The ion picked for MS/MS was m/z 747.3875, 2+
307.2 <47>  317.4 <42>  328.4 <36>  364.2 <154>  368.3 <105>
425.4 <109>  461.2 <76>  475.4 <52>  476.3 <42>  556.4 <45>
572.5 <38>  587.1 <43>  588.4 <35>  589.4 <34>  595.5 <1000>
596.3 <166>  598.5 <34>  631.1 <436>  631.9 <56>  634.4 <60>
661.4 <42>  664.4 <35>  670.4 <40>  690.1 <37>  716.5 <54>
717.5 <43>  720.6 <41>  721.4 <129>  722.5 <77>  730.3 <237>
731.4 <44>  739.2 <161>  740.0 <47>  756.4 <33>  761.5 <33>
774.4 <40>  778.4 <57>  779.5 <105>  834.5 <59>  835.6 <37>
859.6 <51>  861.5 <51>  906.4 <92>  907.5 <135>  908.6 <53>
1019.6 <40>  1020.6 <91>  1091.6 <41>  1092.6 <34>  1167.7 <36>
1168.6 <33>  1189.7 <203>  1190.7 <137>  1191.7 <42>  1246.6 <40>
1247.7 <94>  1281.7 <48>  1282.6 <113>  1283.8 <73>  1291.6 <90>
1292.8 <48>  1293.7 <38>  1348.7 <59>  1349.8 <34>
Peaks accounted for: 664.4 is y6, 778.4 is y7 +N, 906.4 is y8 +Q, 1019.6 is y9 +L, 1281.7 is y11 +DF, 475.4 is b4, 588.4 is b5 +L, 716.5 is b6 +Q, 1246.6 is b11, 739.2 is precursor-NH3²⁺
Possible sequences:
* VIDFLQNEMGVTK: fairly confident, 90%
Molecular formula: C66H108N16O21S
Precursor mass error: +0.6 ppm
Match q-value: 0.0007
Stretches of unproven order: V1-I2, D3-F4, E8-V11, T12-K13

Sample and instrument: The study's record names Bathymodiolus thermophilus and Bathymodiolus azoricus. Sample conditions: material: gill tissue. The protein sample was treated with trypsin for digestion. MS2 resolution: low (0.5 m/z tolerance).